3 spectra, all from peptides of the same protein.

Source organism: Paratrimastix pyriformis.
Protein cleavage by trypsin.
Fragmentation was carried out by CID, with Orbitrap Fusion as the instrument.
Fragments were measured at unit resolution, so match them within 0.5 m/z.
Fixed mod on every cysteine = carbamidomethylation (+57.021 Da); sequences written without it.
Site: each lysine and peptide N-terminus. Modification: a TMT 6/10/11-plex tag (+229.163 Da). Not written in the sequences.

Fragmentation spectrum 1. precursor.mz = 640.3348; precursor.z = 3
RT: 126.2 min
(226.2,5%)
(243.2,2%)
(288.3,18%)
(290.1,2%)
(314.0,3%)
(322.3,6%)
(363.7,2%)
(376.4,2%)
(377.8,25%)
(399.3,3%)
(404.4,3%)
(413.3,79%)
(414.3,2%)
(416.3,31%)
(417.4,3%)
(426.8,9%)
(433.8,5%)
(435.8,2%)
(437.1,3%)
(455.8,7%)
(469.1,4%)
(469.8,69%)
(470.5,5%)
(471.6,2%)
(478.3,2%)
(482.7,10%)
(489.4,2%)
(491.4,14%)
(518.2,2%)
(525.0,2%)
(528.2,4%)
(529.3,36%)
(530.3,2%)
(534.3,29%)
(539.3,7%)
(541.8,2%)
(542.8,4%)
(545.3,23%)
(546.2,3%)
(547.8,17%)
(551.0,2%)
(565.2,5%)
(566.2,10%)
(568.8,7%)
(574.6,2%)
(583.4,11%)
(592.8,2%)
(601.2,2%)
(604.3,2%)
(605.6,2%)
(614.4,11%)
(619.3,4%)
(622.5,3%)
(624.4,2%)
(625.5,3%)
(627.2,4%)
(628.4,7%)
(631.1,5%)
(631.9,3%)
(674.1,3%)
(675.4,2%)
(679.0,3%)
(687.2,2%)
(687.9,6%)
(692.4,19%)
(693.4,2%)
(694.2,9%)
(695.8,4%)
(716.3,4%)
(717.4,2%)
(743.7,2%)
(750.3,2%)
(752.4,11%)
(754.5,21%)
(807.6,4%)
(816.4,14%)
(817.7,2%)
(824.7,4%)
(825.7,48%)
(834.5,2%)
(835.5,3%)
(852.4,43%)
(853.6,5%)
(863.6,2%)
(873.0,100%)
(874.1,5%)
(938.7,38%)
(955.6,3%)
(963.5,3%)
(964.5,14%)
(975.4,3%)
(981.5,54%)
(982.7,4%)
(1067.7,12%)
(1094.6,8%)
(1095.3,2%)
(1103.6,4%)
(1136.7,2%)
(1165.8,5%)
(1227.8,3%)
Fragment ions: 288.3 y2 +IR, 545.3 y4 +EQ, 692.4 y5 +F, 852.4 y6 +C, 426.8 y6(2+), 981.5 y7 +E, 491.4 y7(2+), 1094.6 y8 +I, 547.8 y8(2+), 1165.8 y9 +A, 583.4 y9(2+), 529.3 b3 +GEL, 754.5 b5 +PQ, 377.8 b5(2+), 825.7 b6 +A, 413.3 b6(2+), 938.7 b7 +I, 469.8 b7(2+), 1067.7 b8 +E, 534.3 b8(2+), 1227.8 b9 +C, 614.4 b9(2+), 816.4 b12(2+) +FEQ, 873.0 b13(2+) +I, 675.4 y5-NH3, 963.5 y7-H2O, 964.5 y7-NH3, 416.3 y3 or b2, 752.4 y12(2+) or b11(2+), 530.3 b3 M+1, 546.2 y4 M+1, 693.4 y5 M+1, 982.7 y7 M+1
Match: GELPQAIECFEQIR
Posterior probability: 99%

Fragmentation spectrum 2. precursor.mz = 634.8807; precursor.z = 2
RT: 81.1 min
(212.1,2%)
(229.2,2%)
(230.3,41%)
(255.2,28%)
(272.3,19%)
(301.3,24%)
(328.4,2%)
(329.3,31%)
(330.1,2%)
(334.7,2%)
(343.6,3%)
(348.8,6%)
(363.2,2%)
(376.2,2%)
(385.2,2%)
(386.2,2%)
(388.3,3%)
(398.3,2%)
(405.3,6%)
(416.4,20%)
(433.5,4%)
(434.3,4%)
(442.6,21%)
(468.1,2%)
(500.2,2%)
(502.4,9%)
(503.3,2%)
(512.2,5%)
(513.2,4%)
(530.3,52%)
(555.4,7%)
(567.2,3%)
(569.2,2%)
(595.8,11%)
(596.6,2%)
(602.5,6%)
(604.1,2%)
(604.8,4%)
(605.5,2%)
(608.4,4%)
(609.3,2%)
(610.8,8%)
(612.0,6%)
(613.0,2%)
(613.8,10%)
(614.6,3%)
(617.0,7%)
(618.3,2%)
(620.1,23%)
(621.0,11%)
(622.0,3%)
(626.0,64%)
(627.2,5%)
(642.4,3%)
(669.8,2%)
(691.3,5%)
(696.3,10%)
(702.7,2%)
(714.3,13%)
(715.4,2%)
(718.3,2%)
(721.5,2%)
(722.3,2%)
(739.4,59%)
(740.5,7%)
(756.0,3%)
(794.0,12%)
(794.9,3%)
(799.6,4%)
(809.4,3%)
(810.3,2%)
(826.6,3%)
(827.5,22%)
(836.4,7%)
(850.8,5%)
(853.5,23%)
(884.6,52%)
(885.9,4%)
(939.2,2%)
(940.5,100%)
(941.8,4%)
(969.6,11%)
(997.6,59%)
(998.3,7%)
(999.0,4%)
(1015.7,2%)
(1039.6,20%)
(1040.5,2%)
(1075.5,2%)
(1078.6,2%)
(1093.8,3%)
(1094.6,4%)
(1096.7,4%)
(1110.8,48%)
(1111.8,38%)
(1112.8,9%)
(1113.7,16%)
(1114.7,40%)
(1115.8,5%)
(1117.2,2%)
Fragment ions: 272.3 y2 +PR, 555.4 y5 +LGI, 642.4 y6 +S, 739.4 y7 +P, 853.5 y8 +N, 940.5 y9 +S, 329.3 b1 +V, 416.4 b2 +S, 530.3 b3 +N, 714.3 b5 +PS, 827.5 b6 +L, 884.6 b7 +G, 997.6 b8 +I, 1094.6 b9 +P, 255.2 y2-NH3, 721.5 y7-H2O, 398.3 b2-H2O, 696.3 b5-H2O, 809.4 b6-H2O, 301.3 a1, 388.3 a2, 502.4 a3, 799.6 a6, 969.6 a8, 626.0 precursor-H2O(2+), 715.4 b5 M+1, 740.5 y7 M+1, 810.3 b6-H2O M+1
Match: VSNPSLGIPR
Posterior probability: 99%

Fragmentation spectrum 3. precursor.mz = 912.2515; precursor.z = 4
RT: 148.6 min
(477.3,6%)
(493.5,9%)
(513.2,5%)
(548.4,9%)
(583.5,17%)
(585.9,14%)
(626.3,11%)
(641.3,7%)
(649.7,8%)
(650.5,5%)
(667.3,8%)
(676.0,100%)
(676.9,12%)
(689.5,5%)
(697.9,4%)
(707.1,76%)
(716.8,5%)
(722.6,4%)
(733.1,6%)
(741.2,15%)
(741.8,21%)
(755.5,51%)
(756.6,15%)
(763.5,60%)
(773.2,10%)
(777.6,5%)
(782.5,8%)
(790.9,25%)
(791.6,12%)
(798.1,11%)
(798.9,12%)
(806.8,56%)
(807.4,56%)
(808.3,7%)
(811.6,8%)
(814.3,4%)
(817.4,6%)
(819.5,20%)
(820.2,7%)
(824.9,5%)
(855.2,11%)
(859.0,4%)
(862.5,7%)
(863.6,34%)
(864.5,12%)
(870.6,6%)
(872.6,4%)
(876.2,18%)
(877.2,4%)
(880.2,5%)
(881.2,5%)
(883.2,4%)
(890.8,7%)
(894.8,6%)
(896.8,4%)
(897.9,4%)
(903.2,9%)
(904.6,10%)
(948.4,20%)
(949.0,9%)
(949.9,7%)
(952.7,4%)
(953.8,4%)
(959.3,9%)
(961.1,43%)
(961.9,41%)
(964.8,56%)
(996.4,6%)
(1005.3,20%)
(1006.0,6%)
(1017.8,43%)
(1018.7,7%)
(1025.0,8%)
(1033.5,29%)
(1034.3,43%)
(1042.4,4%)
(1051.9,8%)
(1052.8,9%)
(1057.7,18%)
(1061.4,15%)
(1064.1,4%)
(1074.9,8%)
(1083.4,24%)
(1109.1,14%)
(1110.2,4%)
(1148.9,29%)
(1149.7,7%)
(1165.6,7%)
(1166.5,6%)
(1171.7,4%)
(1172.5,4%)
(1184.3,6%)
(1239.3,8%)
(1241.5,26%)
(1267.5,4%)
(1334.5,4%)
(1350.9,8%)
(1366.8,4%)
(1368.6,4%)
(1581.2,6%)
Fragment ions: 477.3 y2 +TK, 548.4 y3 +A, 493.5 y7(2+), 585.9 y9(2+) +GQ, 707.1 y11(2+) +NQ, 763.5 y12(2+) +L, 807.4 y13(2+) +S, 863.6 y14(2+) +L, 948.4 y16(2+) +AV, 1005.3 y17(2+) +L, 1033.5 y18(2+) +G, 1083.4 y19(2+) +V, 1148.9 y20(2+) +M, 1184.3 y21(2+) +A, 1241.5 y22(2+) +N, 964.8 y26(3+), 626.3 b4, 755.5 b5 +E, 583.5 b9(2+), 1350.9 b11 +NA, 676.0 b11(2+), 819.5 b14(2+) +MVG, 876.2 b15(2+) +L, 961.1 b17(2+) +AV, 1017.8 b18(2+) +L, 1061.4 b19(2+) +S, 1366.8 b25(2+), 782.5 y5-NH3, 756.6 b5 M+1
Match: VLALEPQNANAMVGLAVLSLNQGQADHNATK
Posterior probability: 99%

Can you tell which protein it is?
MFS-type transporter (PAPYR_2293, A0ABQ8UQ13).